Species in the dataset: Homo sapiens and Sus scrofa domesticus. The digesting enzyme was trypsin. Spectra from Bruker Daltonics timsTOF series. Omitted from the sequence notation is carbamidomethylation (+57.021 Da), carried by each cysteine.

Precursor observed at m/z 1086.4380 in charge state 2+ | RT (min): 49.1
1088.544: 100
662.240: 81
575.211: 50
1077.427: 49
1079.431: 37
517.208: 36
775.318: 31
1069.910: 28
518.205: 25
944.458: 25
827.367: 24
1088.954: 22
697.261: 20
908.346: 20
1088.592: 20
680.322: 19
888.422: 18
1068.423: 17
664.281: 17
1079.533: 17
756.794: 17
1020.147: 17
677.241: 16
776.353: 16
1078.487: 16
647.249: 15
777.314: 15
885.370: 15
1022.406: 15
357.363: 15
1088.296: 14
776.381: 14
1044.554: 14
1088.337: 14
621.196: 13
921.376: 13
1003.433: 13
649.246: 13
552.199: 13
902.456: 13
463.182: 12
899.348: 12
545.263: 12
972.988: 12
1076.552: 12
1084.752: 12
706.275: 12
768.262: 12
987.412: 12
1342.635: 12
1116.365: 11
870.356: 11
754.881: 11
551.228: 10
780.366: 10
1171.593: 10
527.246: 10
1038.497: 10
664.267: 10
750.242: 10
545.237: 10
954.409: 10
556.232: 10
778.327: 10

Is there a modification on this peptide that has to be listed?
No modifications to list.

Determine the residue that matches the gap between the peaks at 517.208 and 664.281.
The distance between the peaks is 147.073, which fits the residue mass of phenylalanine (F), 147.068.

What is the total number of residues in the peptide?
It contains 17 residues.

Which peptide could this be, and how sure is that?
1. QDLCFCEDTDLLSCVCH - firm

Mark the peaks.
b4 517.21, y4 575.21, b5-NH3 647.25, y5 662.24, b5 664.28, y6 775.32, y7 888.42, y14-H2O(2+) 899.35, y14(2+) 908.35, y8 1003.43, y16(2+) 1022.41, precursor-H2O(2+) 1077.43

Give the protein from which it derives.
Mucin-5AC (MUC5AC, P98088, Homo sapiens), residues 293 to 309.